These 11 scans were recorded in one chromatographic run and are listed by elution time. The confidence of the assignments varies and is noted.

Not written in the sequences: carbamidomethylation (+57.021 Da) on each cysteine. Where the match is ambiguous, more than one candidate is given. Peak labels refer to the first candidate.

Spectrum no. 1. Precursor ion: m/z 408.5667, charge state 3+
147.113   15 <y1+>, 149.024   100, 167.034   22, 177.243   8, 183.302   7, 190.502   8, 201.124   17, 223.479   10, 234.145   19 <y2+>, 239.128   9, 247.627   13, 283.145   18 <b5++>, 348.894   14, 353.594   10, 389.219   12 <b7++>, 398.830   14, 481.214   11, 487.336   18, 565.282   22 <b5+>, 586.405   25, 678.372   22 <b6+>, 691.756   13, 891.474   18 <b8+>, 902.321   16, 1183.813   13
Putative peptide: AHRAEIVNVSK (prob. 99%)
Backbone bonds with an ion: 6 of 10
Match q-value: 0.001

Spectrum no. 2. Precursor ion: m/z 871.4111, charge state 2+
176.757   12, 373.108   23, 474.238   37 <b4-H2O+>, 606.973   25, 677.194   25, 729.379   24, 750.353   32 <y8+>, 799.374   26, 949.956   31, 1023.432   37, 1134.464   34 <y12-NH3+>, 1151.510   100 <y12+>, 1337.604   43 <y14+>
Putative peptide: YLQSVQSGEGGSVSMGR (prob. 60%)

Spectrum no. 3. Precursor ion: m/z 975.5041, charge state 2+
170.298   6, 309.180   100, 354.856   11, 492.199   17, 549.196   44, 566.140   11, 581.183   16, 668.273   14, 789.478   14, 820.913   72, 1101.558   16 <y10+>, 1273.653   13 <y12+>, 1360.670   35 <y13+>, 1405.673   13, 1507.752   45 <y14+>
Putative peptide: KSQVFSTAADNQTQVGIR (prob. 60%)

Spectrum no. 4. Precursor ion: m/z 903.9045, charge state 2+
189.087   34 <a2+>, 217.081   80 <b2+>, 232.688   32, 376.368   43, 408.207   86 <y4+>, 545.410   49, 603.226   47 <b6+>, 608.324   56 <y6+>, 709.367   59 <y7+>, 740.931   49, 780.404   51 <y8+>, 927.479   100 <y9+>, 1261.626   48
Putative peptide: SEVDDGNYFATTVSSSK (prob. 99%)
Backbone bonds with an ion: 7 of 16
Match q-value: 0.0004

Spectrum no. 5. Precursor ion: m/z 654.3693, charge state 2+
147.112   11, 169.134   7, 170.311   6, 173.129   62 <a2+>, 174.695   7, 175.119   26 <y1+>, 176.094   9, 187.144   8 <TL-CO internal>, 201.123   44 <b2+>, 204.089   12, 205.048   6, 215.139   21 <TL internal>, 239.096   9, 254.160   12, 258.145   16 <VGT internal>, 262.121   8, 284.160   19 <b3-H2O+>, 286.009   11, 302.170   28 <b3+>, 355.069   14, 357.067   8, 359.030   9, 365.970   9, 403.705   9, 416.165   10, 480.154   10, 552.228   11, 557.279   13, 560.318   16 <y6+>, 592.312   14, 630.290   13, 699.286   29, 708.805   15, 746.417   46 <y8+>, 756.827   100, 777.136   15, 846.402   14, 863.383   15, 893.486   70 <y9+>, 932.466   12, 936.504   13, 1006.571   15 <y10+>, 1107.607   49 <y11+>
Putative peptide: TVTLFSVGTGGIR (prob. 99%)
Backbone bonds with an ion: 6 of 12
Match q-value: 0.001

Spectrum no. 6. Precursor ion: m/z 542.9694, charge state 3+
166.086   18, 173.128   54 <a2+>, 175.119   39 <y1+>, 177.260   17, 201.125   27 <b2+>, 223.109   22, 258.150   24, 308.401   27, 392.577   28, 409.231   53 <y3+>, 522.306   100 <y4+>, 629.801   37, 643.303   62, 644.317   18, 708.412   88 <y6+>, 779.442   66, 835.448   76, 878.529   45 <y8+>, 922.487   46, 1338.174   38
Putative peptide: ISSGSFVAAVSVLPHR (prob. 90%)
Backbone bonds with an ion: 6 of 15
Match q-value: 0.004

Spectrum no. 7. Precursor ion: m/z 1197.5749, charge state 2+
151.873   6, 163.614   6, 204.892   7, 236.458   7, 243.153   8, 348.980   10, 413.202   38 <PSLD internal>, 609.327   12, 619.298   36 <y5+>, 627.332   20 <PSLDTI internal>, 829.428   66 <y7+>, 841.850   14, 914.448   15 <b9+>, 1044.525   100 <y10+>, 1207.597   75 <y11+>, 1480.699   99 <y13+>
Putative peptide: ESAPSLDTICLYGGTPIGQQMR (prob. 60%)

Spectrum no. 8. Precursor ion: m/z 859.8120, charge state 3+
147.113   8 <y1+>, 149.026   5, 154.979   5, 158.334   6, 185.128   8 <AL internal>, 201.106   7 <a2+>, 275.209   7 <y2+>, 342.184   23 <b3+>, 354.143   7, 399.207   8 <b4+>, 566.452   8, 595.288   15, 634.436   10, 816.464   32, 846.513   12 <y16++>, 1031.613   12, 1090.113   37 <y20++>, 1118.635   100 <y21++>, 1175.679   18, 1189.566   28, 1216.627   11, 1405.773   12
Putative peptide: MPIGPEFNPATIVGALNRPEVVKK (prob. 60%)

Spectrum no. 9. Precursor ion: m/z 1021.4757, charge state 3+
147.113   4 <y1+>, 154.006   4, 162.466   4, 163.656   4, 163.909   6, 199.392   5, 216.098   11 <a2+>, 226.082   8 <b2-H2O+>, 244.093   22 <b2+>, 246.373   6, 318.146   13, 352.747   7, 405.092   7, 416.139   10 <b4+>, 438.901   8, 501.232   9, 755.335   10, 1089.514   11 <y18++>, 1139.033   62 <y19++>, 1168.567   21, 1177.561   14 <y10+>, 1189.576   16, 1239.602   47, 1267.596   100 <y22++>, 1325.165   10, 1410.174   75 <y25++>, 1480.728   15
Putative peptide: NEGDLGTVVDEEEELQKEIQETAEETK (prob. 90%)
Backbone bonds with an ion: 7 of 26
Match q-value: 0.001

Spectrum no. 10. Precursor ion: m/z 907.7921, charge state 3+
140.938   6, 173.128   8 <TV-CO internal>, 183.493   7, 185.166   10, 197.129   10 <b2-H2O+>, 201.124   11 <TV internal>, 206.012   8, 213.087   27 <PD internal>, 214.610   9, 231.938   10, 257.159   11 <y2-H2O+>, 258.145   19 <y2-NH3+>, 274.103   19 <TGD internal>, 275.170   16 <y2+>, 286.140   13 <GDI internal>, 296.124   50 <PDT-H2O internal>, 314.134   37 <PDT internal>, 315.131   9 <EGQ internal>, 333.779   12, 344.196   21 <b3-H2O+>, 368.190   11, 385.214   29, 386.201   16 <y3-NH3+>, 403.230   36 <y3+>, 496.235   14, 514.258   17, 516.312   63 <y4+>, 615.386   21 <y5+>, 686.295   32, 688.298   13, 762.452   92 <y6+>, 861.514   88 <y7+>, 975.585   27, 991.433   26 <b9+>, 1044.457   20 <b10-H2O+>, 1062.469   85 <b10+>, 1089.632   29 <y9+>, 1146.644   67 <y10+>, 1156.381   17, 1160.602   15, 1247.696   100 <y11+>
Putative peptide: ITFEGQADEAPDTVTGDIVFVLQQK (prob. 90%)
Backbone bonds with an ion: 11 of 24
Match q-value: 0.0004

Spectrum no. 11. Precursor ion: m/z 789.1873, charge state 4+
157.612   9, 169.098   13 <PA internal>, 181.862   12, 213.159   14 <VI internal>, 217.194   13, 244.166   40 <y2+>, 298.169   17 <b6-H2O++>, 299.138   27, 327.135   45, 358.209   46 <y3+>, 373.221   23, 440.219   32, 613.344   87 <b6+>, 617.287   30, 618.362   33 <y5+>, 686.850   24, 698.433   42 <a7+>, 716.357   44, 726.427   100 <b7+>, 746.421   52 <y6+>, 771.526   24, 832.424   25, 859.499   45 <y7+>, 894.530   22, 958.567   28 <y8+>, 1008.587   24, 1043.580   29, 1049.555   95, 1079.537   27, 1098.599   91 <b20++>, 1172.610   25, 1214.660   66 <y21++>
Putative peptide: RVGVNSIPAIEEVNIFKDDVVIQFINPK (prob. 90%)
Backbone bonds with an ion: 8 of 27
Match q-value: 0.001

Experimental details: Origin (species): Arabidopsis thaliana. The study maps the protein interaction landscape of the plant SnRK1 kinase complex in Arabidopsis. This part holds affinity purification–mass spectrometry runs of GSrhino-tagged SnRK1 subunits and interactors, expressed in cell cultures or seedlings, with some experiments using DSP cross-linking or digitonin. The proteins had been digested by trypsin.